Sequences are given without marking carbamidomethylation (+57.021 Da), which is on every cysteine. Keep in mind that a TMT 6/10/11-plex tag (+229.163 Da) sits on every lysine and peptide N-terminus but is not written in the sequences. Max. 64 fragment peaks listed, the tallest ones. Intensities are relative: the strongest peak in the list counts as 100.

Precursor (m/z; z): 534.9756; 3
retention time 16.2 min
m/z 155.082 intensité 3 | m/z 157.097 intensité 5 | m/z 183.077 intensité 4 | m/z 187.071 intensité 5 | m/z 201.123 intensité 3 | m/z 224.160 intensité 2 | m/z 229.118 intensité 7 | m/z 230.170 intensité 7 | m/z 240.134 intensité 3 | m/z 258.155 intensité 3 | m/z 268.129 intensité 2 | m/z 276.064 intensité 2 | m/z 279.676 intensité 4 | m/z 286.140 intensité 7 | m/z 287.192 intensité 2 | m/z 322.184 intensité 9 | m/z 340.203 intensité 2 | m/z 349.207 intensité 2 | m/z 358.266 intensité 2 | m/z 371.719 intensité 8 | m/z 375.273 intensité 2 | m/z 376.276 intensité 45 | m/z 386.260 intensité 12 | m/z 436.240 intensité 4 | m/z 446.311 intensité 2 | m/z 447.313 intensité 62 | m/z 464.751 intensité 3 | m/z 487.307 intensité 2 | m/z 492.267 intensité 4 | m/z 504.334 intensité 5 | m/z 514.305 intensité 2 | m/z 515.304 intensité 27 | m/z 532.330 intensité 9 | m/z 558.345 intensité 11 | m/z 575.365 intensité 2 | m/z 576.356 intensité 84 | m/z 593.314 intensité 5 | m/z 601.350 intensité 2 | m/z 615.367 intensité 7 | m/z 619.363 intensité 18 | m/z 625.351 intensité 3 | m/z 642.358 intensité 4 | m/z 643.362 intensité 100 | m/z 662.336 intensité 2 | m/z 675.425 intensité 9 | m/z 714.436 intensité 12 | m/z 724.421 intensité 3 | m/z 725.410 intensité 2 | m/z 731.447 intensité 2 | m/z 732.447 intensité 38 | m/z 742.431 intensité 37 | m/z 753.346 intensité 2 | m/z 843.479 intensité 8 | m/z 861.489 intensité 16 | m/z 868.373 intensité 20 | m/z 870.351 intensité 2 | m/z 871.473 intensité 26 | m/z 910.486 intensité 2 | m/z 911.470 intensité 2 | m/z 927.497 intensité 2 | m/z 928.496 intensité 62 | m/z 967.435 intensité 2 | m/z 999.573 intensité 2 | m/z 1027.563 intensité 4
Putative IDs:
#1 GVEQVEGVEAK [99%]
Modified residues: only the fixed ones
Elemental formula: C64[13C]8H121N15[15N]2O23
Mass error: +1.2 ppm
Matched intensity: 83%
Neutral mass: 1601.905 Da
Order not fixed by the main ion series: none
Peak labels:
m/z 155.082 intensité 3 unknown | m/z 157.097 intensité 5 GV internal | m/z 183.077 intensité 4 unknown | m/z 187.071 intensité 5 EG internal | m/z 201.123 intensité 3 VE-CO internal | m/z 224.160 intensité 2 y2 2+ | m/z 229.118 intensité 7 VE internal | m/z 230.170 intensité 7 whole tag | m/z 240.134 intensité 3 unknown | m/z 258.155 intensité 3 unknown | m/z 268.129 intensité 2 VEG-H2O internal | m/z 276.064 intensité 2 unknown | m/z 279.676 intensité 4 y3-H2O 2+ | m/z 286.140 intensité 7 VEG internal | m/z 287.192 intensité 2 b1 | m/z 322.184 intensité 9 unknown | m/z 340.203 intensité 2 unknown | m/z 349.207 intensité 2 unknown | m/z 358.266 intensité 2 a2 | m/z 371.719 intensité 8 unknown | m/z 375.273 intensité 2 unknown | m/z 376.276 intensité 45 y1 | m/z 386.260 intensité 12 b2 | m/z 436.240 intensité 4 unknown | m/z 446.311 intensité 2 unknown | m/z 447.313 intensité 62 y2 | m/z 464.751 intensité 3 unknown | m/z 487.307 intensité 2 a3 | m/z 492.267 intensité 4 unknown | m/z 504.334 intensité 5 unknown | m/z 514.305 intensité 2 unknown | m/z 515.304 intensité 27 b3 | m/z 532.330 intensité 9 unknown | m/z 558.345 intensité 11 y3-H2O | m/z 575.365 intensité 2 unknown | m/z 576.356 intensité 84 y3 | m/z 593.314 intensité 5 unknown | m/z 601.350 intensité 2 unknown | m/z 615.367 intensité 7 a4 | m/z 619.363 intensité 18 unknown | m/z 625.351 intensité 3 b4-H2O | m/z 642.358 intensité 4 unknown | m/z 643.362 intensité 100 b4 | m/z 662.336 intensité 2 unknown | m/z 675.425 intensité 9 y4 | m/z 714.436 intensité 12 y5-H2O | m/z 724.421 intensité 3 b5-H2O | m/z 725.410 intensité 2 b5-NH3 | m/z 731.447 intensité 2 unknown | m/z 732.447 intensité 38 y5 | m/z 742.431 intensité 37 b5 | m/z 753.346 intensité 2 unknown | m/z 843.479 intensité 8 y6-H2O | m/z 861.489 intensité 16 y6 | m/z 868.373 intensité 20 unknown | m/z 870.351 intensité 2 unknown | m/z 871.473 intensité 26 b6 | m/z 910.486 intensité 2 b7-H2O | m/z 911.470 intensité 2 b7-NH3 | m/z 927.497 intensité 2 unknown | m/z 928.496 intensité 62 b7 | m/z 967.435 intensité 2 unknown | m/z 999.573 intensité 2 a8 | m/z 1027.563 intensité 4 b8

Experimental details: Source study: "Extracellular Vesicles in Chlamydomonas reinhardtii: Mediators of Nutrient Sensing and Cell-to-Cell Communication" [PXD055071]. The sample under study is from Chlamydomonas reinhardtii. Experimental condition: material: extracellular vesicles from culture medium. Protease: trypsin. Spectra from Orbitrap Fusion, fragmentation method HCD.